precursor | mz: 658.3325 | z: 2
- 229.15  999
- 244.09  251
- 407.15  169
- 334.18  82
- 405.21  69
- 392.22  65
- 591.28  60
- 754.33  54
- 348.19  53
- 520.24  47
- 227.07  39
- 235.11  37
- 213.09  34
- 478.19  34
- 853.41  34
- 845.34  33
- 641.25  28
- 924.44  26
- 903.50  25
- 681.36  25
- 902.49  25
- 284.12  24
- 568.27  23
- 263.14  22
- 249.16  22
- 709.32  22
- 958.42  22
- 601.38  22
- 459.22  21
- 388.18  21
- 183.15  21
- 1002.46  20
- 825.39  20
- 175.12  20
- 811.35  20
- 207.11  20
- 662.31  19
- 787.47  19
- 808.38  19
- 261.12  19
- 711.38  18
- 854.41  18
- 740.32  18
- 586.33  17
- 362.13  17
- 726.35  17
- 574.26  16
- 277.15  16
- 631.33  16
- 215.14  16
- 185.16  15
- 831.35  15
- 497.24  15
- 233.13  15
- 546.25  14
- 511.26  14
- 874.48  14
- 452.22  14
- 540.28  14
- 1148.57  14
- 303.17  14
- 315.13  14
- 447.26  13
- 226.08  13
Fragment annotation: 229.15 [y2], 392.22 [y3], 244.09 [b2], 407.15 [b3], 520.24 [b4], 591.28 [b5], 754.33 [b6], 853.41 [b7], 924.44 [b8], 226.08 [b2-18], 227.07 [b2-17], 574.26 [b5-17], 207.11 [int. AY-28], 233.13 [int. YP-28], 235.11 [int. AY], 249.16 [int. YI-28], 261.12 [int. YP], 263.14 [int. YV], 277.15 [int. YI], 334.18 [int. AYV], 348.19 [int. YIA], 405.21 [int. QYI], 447.26 [int. IAYV], 497.24 [int. YVAY], 511.26 [int. YIAY]
ID: DQYIAYVAYPL 0.99
Elemental formula: C64H90N12O18
Share of listed intensity explained: 74%
Bond coverage: 8 of 10
Cleavage: one end was not made by the enzyme
Residues the ladder does not order: D1-Q2, P10-L11

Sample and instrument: Sample species: Nicotiana benthamiana. Experimental condition: material: leaf; treatment: AZD-8055 (TOR inhibitor); dose: 10 µM. Enzymatic digestion was performed using trypsin. Run on Q Exactive, fragmented with HCD.